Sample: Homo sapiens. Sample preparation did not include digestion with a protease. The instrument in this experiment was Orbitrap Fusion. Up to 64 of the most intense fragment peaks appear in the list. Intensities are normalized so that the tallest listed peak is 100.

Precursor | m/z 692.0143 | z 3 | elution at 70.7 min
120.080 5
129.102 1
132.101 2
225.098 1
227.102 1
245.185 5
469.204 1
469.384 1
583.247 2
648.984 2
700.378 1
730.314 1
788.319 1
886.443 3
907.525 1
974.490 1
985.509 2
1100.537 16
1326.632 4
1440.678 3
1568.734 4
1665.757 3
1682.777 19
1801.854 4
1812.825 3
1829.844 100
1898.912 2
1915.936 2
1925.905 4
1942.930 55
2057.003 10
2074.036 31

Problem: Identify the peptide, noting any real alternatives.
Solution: ALKSHYADVDPENQNFLL (0.99)

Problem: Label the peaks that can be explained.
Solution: {"imm. F": 120.080, "y1": 132.101, "int(SH)": 225.098, "int(PE)": 227.102, "y2": 245.185, "int(PENQ)": 469.204, "int(PENQN)": 583.247, "b6": 700.378, "int(PENQNF)": 730.314, "b8": 886.443, "y8": 974.490, "b9": 985.509, "b10": 1100.537, "b12": 1326.632, "b13": 1440.678, "b14": 1568.734, "b15-17": 1665.757, "b15": 1682.777, "a16": 1801.854, "b16-17": 1812.825, "b16": 1829.844, "b17-17": 1925.905, "b17": 1942.930, "p": 2074.036}

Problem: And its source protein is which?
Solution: Sodium-coupled neutral amino acid symporter 2 (SLC38A2, Q96QD8), residues 36 to 53.

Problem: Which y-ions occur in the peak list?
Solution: y1, y2 and y8.

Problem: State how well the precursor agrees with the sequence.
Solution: The calculated value is m/z 692.0128, and the resulting error is +2.1 ppm.